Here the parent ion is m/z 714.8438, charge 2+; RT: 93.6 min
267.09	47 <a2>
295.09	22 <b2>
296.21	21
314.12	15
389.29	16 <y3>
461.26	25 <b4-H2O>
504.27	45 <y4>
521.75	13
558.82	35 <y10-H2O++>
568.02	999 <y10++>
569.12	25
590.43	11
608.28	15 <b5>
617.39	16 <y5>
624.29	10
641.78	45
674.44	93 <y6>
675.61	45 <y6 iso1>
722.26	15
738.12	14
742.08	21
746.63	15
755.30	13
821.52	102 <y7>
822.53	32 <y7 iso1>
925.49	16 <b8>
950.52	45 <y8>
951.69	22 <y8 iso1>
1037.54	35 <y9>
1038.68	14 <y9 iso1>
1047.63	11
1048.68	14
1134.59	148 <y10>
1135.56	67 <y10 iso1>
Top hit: FFPSEFGLDVDR (99%)
Molecular formula: C67H93N15O20
Calculated mass: 1427.6721 Da
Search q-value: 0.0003
Neutral mass: 1427.673 Da

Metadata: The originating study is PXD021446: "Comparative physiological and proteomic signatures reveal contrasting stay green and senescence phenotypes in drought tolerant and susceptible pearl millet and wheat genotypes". Organisms in this study: Triticum aestivum and [Pennisetum] glaucum subsp. monodii. Recorded for this sample: extract: total protein, SDS-PAGE pre-fractionated, in-gel tryptic digest. Cleaved with trypsin. The peptide ions were fragmented by CID; the mass spectrometer was LTQ Orbitrap Elite. MS2 resolution: low (0.5 m/z tolerance).